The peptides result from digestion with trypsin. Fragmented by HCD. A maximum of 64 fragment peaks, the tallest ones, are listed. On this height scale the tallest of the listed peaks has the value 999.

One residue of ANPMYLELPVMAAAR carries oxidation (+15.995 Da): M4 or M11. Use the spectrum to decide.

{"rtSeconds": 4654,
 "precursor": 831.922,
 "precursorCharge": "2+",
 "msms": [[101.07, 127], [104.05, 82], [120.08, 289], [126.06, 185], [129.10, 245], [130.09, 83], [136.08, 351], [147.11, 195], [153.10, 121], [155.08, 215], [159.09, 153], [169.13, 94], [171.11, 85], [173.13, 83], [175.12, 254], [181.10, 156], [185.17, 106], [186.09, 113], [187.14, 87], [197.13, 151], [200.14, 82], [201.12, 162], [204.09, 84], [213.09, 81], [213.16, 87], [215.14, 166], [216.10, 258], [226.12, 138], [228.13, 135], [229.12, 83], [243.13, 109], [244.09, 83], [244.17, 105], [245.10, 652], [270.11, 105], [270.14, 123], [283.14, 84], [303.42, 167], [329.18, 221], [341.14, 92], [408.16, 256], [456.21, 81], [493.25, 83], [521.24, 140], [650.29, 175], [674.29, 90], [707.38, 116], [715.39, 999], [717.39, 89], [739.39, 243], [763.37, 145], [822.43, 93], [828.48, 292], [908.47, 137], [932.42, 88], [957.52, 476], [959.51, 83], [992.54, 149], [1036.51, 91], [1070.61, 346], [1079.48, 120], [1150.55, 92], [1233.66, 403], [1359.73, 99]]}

The signal assigned to y7 at 715.39, y9 at 957.52 and y11 at 1233.66 is compatible with M4 and not with M11. M4 bears the modification, and the peptide is ANPM[Oxidation]YLELPVMAAAR.

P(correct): 99%
Assignments: 715.39 = y7, 957.52 = y9, 1233.66 = y11, 136.08 = Imm-Y, 1070.61 = y10, 828.48 = y8, 408.16 = internal PM[Oxidation]Y, 175.12 = y1, 739.39 = y13 2+, 650.29 = internal PM[Oxidation]YLE, 763.37 = internal PM[Oxidation]YLEL, 521.24 = internal PM[Oxidation]YL, 186.09 = b2, 283.14 = b3, 104.05 = Imm-M